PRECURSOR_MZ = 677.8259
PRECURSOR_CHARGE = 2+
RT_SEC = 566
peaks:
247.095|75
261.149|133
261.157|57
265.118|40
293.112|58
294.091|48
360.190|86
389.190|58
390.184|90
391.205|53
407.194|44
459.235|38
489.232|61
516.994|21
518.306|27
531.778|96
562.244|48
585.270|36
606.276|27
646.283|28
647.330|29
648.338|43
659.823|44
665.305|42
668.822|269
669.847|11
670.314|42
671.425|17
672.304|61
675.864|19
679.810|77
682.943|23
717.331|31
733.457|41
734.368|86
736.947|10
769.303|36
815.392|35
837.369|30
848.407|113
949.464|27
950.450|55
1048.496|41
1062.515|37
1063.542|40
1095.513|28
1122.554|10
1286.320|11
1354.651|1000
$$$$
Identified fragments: [(261.157, "y2"), (265.118, "a2"), (293.112, "b2"), (489.232, "b4-H2O"), (531.778, "y9++"), (647.330, "y5"), (668.822, "prec-H2O++"), (717.331, "y6-NH3"), (734.368, "y6"), (837.369, "b7"), (848.407, "y7"), (949.464, "y8"), (1354.651, "prec")]
Top hit: EYLTNSEKENK
Conf.: 99%
Alternative assignments: n/a
Modified residues: none | Formula: C57H91N15O23 | Share of listed intensity explained: 55% | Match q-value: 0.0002 | Protein's organism: Flavobacterium johnsoniae | Neutral mass: 1353.637 Da

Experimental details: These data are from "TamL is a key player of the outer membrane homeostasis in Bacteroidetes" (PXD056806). Species: Flavobacterium johnsoniae. The sample: medium: CYE medium. Protein cleavage by trypsin. Run on timsTOF Pro.